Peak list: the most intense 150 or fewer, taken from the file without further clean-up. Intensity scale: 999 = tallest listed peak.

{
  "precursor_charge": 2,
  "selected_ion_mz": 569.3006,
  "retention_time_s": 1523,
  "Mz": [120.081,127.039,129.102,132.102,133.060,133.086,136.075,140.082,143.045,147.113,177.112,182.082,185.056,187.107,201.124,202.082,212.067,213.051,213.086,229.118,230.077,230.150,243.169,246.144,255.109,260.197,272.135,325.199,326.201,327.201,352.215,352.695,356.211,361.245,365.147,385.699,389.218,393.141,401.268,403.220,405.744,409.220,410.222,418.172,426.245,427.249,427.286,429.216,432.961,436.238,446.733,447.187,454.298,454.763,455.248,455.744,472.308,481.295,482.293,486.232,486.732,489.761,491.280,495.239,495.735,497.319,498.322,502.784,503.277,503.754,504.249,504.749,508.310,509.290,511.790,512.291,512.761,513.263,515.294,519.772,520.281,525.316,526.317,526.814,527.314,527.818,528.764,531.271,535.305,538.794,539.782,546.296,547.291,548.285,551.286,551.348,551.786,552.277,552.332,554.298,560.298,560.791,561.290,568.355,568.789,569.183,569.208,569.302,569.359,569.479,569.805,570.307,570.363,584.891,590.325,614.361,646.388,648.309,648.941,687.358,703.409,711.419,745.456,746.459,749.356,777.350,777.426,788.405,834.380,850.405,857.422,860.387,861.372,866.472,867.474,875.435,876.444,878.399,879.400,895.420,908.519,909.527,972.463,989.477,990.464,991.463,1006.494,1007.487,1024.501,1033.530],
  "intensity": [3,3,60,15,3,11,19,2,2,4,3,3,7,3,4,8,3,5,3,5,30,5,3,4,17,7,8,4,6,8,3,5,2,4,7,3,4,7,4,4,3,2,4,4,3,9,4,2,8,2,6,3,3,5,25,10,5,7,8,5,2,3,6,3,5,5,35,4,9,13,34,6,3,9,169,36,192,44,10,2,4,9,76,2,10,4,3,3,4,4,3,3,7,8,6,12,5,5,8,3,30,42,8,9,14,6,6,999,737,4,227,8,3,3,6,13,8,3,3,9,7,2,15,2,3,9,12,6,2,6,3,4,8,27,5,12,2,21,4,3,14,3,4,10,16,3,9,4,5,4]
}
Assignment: DNYVRETKL - confident, 98%
Chemical formula: C49H80N14O17 | Backbone bonds with an ion: 8 of 8 | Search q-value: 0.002 | Protein: DDB1- and CUL4-associated factor 13 (DCAF13, Q9NV06) | Location: 11-19 | Protein's organism: Homo sapiens | Observed mass: 1136.587 Da | Residues whose order the peaks leave open: none
Ions assigned:
y1 132.102
imm. Y 136.075
a2 202.082
b2-H2O 212.067
b2-NH3 213.051
b2 230.077
y2-NH3 243.169
y2 260.197
y3 361.245
a3 365.147
b3 393.141
y7^2 454.763
b8-NH3^2 495.239
y8-H2O^2 502.784
b8^2 503.754
y8^2 511.790
y8^2+i 512.291
internal RETK 515.294
internal YVRE 548.285
p-H2O^2 560.298
p-NH3^2 560.791
p-NH3^2+i 561.290
p^2 569.302
p^2+i 569.805
p^2+2i 570.307
y5 646.388
b5 648.309
y6 745.456
y6+i 746.459
a6 749.356
b6 777.350
a7 850.405
b7-H2O 860.387
b7-NH3 861.372
b7 878.399
b7+i 879.400
y7 908.519
y7+i 909.527
b8-NH3 989.477
b8 1006.494

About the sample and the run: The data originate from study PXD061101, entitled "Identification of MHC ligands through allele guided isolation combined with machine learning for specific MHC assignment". organism=Homo sapiens. Recorded for this sample: strain: LP-1; material: cell line MHC class I immunopeptides; extract: 20% acetonitrile C18 elution. The experiment did not involve protease digestion of the sample. Instrument and fragmentation method: Q Exactive, HCD.